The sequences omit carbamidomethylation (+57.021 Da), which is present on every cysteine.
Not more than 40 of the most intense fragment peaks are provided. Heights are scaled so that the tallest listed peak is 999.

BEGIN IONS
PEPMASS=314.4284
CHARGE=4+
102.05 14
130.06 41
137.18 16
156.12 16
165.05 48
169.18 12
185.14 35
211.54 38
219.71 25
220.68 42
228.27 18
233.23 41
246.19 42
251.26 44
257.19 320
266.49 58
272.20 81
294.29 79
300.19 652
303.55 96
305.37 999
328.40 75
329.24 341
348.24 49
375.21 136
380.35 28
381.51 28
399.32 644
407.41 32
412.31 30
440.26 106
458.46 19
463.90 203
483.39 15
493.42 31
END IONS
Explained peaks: 399.32 b7++ | 329.24 y3 | 463.90 b8++ | 440.26 y4-H2O | 272.20 y2 | 251.26 b2 | 233.23 b2-H2O | 185.14 y1 | 493.42 b4 | 380.35 b3
Ranking:
- LHELK(+8)PAEGSR(+10) (99%)
Mods: a heavy SILAC label on K5 and a heavy SILAC label on R11; Formula: C41[13C]12H89N11[15N]6O17; Theoretical neutral mass: 1253.6847 Da; Error: -0.2 ppm; Share of listed intensity explained: 35%; Backbone bonds with an ion: 7 of 10; Species: Staphylococcus aureus

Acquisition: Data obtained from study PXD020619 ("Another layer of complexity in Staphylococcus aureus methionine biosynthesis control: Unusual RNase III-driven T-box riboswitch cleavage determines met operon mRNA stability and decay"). Organism: Staphylococcus aureus subsp. aureus str. Newman. The study examines how a T-box riboswitch and RNase III/RNase J-mediated RNA decay control the methionine biosynthesis operon metICFE-mdh in Staphylococcus aureus. For proteomics, bacteria grown in chemically defined medium without methionine were given methionine and sampled over time, both for label-free protein quantification and for protein half-life determination by a SILAC-style heavy/light arginine and lysine medium switch. Sample conditions: strain: Newman; material: cells; medium: chemically defined medium without methionine; treatment: methionine addition after methionine deprivation; dose: 10 mM methionine. For digestion, trypsin was used. Fragment tolerance: 0.5 m/z.